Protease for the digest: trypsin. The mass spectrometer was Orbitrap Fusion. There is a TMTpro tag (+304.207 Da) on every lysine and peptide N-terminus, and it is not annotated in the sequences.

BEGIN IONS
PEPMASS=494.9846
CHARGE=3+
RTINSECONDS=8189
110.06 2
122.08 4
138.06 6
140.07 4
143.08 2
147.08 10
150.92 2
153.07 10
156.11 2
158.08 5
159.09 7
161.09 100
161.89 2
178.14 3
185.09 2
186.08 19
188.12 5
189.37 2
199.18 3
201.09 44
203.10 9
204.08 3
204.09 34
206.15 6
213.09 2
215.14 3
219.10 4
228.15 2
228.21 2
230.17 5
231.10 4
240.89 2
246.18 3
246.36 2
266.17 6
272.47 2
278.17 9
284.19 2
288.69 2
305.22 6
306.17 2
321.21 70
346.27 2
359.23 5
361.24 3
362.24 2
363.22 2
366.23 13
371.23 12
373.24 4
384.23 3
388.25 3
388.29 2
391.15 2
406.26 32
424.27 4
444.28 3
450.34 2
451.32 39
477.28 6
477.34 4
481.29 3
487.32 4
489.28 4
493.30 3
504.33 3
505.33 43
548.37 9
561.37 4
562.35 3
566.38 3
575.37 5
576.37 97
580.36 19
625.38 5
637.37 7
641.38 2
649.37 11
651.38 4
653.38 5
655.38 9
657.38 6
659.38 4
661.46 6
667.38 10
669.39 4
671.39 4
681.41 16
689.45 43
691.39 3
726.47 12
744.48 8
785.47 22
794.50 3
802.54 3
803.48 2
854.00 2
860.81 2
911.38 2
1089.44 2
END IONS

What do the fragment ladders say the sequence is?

The precursor m/z of 494.9846 at charge 3+ translates to a neutral mass of 1481.932 Da.

The y series goes from the C-terminus, and its starting value is water plus a proton (19.018):
y1 451.32: +432.30 = K(+304.21)
y2 580.36: +129.04 = E
y3 681.41: +101.05 = T
y4 794.50: +113.09 = L/I
The last y ion falls 688.44 short of MH+, which corresponds to a stretch of undetermined residues

Series: b; read from: N-terminus; start: a proton (1.007):
b1 406.26: +405.25 = T with the terminal +304.21
b2 505.33: +99.07 = V
b3 576.37: +71.04 = A
b4 689.45: +113.08 = L/I
b5 802.54: +113.09 = L/I
Whole peptide (MH+, less water) minus the last b ion: 662.39 = a stretch of undetermined residues

With a calculated mass of 1481.931 Da, TVALLTEK is the matched peptide. The ladders do not distinguish L from I.

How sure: confident, 99%
Ions assigned:
305.22 → tag ion
406.26 → b1
451.32 → y1
477.34 → a2
487.32 → b2-H2O
505.33 → b2
548.37 → a3
562.35 → y2-H2O
576.37 → b3
580.36 → y2
661.46 → a4
681.41 → y3
689.45 → b4
794.50 → y4
802.54 → b5